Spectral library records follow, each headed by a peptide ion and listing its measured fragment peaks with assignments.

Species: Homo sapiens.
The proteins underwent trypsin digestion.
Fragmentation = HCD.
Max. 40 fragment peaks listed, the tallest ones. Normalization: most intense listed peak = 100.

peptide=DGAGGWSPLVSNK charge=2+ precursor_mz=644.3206
136.0757; 100%
145.0604; 19% "a2"
147.1126; 85% "y1"
159.0919; 39% "imm. W"
159.1130; 19% "internal VS-CO"
166.0613; 24%
173.0555; 85% "b2"
175.1189; 38%
183.1495; 22% "internal PL-CO"
187.1080; 24% "internal VS"
199.0714; 20%
200.1645; 30%
201.1226; 19%
211.1451; 22% "internal PL"
215.1392; 67%
228.1535; 37%
228.1855; 75%
237.1338; 19%
244.0932; 30% "b3"
244.1538; 60%
300.1934; 20% "internal LVS"
348.1875; 69% "y3"
445.2570; 18%
447.2568; 39% "y4"
474.2646; 25%
599.3834; 38%
602.3203; 41%
657.3937; 93% "y6"
715.4062; 29%
744.4268; 77% "y7"
747.3995; 19%
802.4438; 34%
818.4305; 17%
889.4647; 39%
930.5024; 24% "y8"
931.4854; 28%
987.5219; 32% "y9"
988.5453; 19%
1044.5448; 53% "y10"
1046.5131; 59%
How sure: high

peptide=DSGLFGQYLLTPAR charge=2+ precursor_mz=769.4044
159.0908; 29%
175.1185; 28% "y1"
185.1281; 29%
223.1078; 18%
228.1804; 67%
231.1133; 36%
235.1084; 30%
242.0767; 51% "b3-H2O"
243.1106; 28%
249.1235; 22%
260.0875; 37% "b3"
298.2113; 52%
306.1454; 21%
307.1110; 20%
335.1063; 21%
343.2076; 43% "y3"
345.1762; 31% "a4"
353.1159; 15%
363.1883; 15%
369.2501; 20%
370.2512; 30%
373.1673; 19% "b4"
416.2190; 23%
419.2278; 14%
420.2322; 20%
444.2579; 32% "y4"
557.3401; 31% "y5"
645.2991; 16%
670.4256; 36% "y6"
716.3405; 18%
817.3792; 23%
833.4904; 48% "y7"
851.4507; 16%
961.5425; 20% "y8"
964.4459; 20% "b9-NH3"
1018.5657; 100% "y9"
1071.5450; 73%
1165.6333; 93% "y10"
1166.6562; 35%
1184.6350; 30%
How sure: high

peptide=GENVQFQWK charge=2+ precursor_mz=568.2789
101.0711; 16% "imm. Q"
102.0549; 29% "imm. E"
110.0713; 36%
115.0867; 18%
120.0807; 100% "imm. F"
124.0392; 11%
127.0868; 18%
129.1021; 68% "y1-H2O"
130.0652; 20%
130.0861; 55% "y1-NH3"
131.0811; 12%
136.0755; 74%
141.0659; 31%
143.0819; 10%
147.1129; 67% "y1"
159.0766; 64% "a2"
159.0922; 16% "imm. W"
173.1289; 10%
175.1193; 23%
186.1235; 45%
187.0715; 67% "b2"
187.1067; 11%
244.1650; 16%
276.1359; 17% "internal QF"
301.1136; 50% "b3"
333.1927; 48% "y2"
355.1607; 10%
372.1887; 15%
444.2225; 16% "y3-NH3"
460.2855; 10%
461.2495; 15% "y3"
608.3189; 53% "y4"
629.3428; 11%
718.3631; 18%
719.3529; 34% "y5-NH3"
736.3816; 55% "y5"
832.4711; 12%
835.4479; 20% "y6"
845.4307; 17%
949.4937; 24% "y7"
How sure: high

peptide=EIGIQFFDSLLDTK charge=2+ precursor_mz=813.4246
157.1329; 6%
159.0923; 7%
171.1133; 8%
175.1203; 9%
187.1083; 8%
197.1290; 8%
201.1245; 5%
204.1346; 6%
215.1396; 21% "a2"
225.1243; 9% "b2-H2O"
228.1727; 100%
231.1121; 15%
233.5730; 5%
244.1648; 7%
248.1619; 8% "y2"
249.1234; 12%
249.1612; 5%
254.1496; 5%
256.7698; 5%
281.3489; 6%
282.1480; 5% "b3-H2O"
300.1556; 8% "b3"
363.1873; 7% "y3"
664.2296; 6%
676.3743; 9% "y6"
686.2256; 6%
890.3905; 6%
930.4540; 6%
938.4873; 12% "y8"
1085.5349; 14% "y9"
1096.5494; 6%
1196.5825; 7% "y10-NH3"
1213.6113; 12% "y10"
1352.7035; 6%
1383.6758; 8%
How sure: high

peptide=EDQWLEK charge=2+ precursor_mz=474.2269
101.0708; 46% "imm. Q"
102.0550; 27% "a1"
110.0710; 16%
120.0807; 28%
129.1020; 56% "y1-H2O"
130.0655; 18%
130.0860; 59% "y1-NH3"
147.1127; 100% "y1"
159.0918; 43% "imm. W"
181.0609; 27%
199.0714; 30%
215.1398; 10% "internal LE-CO"
217.0819; 11% "a2"
227.0660; 34% "b2-H2O"
228.1640; 28%
229.1190; 13%
240.1341; 18%
243.1346; 11% "internal LE"
244.0933; 23% "internal DQ"
244.1657; 13%
246.1818; 13%
258.1447; 74% "y2-H2O"
272.1759; 12%
276.1550; 64% "y2"
286.1190; 11%
298.1180; 12%
355.1240; 34% "b3-H2O"
375.2233; 11%
389.2396; 60% "y3"
406.6560; 11%
464.7501; 11%
496.1828; 26%
513.2088; 11%
541.2051; 15% "b4-H2O"
545.3294; 15%
575.3171; 43% "y4"
616.3652; 17%
653.3384; 12%
686.3497; 29% "y5-NH3"
703.3821; 10% "y5"
How sure: high

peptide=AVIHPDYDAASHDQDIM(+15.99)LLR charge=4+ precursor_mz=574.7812
166.0608; 75%
171.1126; 38% "b2"
175.1186; 36% "y1"
213.0869; 21% "internal PD"
223.1551; 32% "internal IH-CO"
234.1232; 42%
235.1202; 12% "internal HP"
251.1499; 100% "internal IH"
288.2026; 20% "y2"
350.2179; 17% "internal VIH"
393.2603; 15% "a4"
401.2859; 41% "y3"
421.2553; 30% "b4"
484.3232; 48% "y4-CH4SO"
491.1760; 24% "internal PDYD"
546.7930; 11% "y9-CH4SO++"
548.3214; 45% "y4"
578.7910; 12% "y9++"
583.2099; 12%
597.4062; 14% "y5-CH4SO"
633.3536; 12%
657.8272; 11% "y11++"
661.3799; 11%
661.8442; 11%
693.3458; 14% "y12++"
741.3196; 12%
818.3531; 42% "b15++"
832.3897; 10% "y14++"
840.5214; 10%
904.4832; 11% "y7"
906.4309; 47% "y16-CH4SO++"
911.4232; 19% "b8"
929.4211; 11% "y16-H2O++"
938.4305; 43% "y16++"
955.5165; 27% "y8-CH4SO"
1019.5194; 23% "y8"
1092.5853; 10% "y9-CH4SO"
1179.6189; 12%
1215.4535; 31%
1243.6133; 10% "y10"
How sure: high